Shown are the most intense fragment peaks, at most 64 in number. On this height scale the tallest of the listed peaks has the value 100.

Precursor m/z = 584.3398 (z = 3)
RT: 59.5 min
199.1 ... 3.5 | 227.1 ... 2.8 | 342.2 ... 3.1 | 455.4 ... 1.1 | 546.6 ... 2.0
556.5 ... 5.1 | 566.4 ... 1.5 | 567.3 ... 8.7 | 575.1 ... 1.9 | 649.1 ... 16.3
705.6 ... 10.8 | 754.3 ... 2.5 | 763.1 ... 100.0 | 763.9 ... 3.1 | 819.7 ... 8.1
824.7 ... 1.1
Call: LLDLNAPEIIIRNEK
Probability: 90%
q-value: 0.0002
Interpreted peaks: 199.1 = a2; 227.1 = b2; 342.2 = b3; 455.4 = b4; 556.5 = y9++; 649.1 = y11++; 705.6 = y12++; 763.1 = y13++; 819.7 = y14++

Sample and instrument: Experimental condition: run type: fraction series; organism: Methanosaeta and Candidatus Velamenicoccus archaeovorus (enrichment culture); material: cells; medium: methanogenic medium with limonene as carbon source; extract: 10 000 S pellet (10kS cells); fraction: gel slice 01. The proteins had been digested by trypsin. Which instrument and fragmentation? LTQ Orbitrap Velos and CID. Fragments were measured at unit resolution, so match them within 0.5 m/z.